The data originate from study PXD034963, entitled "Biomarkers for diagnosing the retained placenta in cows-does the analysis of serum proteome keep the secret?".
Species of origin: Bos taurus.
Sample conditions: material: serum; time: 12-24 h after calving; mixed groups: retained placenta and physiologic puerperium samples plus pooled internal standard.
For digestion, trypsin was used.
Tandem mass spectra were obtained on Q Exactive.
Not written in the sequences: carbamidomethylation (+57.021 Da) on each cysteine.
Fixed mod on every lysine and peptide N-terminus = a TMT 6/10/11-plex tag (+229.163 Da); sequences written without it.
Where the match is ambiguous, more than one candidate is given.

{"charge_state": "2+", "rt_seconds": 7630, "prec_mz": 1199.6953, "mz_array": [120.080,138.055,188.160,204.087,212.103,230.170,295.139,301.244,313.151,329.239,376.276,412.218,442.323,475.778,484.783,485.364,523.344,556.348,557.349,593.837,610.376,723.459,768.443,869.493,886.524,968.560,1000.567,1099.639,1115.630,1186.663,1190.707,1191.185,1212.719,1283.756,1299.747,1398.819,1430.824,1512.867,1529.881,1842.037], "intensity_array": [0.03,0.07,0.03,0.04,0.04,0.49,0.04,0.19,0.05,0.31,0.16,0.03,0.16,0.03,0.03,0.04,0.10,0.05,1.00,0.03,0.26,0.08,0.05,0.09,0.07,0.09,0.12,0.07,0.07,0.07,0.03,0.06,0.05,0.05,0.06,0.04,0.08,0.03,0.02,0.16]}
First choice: VLDPNTVFALVNYISFK
Probability: 0.99
Theoretical neutral mass: 2397.3714 Da | Share of listed intensity explained: 93% | Protein match: Alpha-1-antiproteinase (SERPINA1, P34955) | Position in protein: 197-213 | Organism: Bos taurus | Measured neutral mass: 2397.376 Da | Order not shown by the fragments: P4-N5
Peak identities: 376.276 (y1), 523.344 (y2), 610.376 (y3), 723.459 (y4), 886.524 (y5), 1000.567 (y6), 1099.639 (y7), 1212.719 (y8), 1283.756 (y9), 1430.824 (y10), 1529.881 (y11), 1842.037 (y14), 329.239 (b1), 442.323 (b2), 557.349 (b3), 768.443 (b5), 869.493 (b6), 968.560 (b7), 1115.630 (b8), 1186.663 (b9), 1299.747 (b10), 1398.819 (b11), 1512.867 (b12), 301.244 (a1), 1191.185 (p-17^2), 212.103 (int(PN)), 295.139 (int(PNT-18)), 313.151 (int(PNT)), 412.218 (int(PNTV)), 120.080 (Imm-F), 230.170 (intact tag)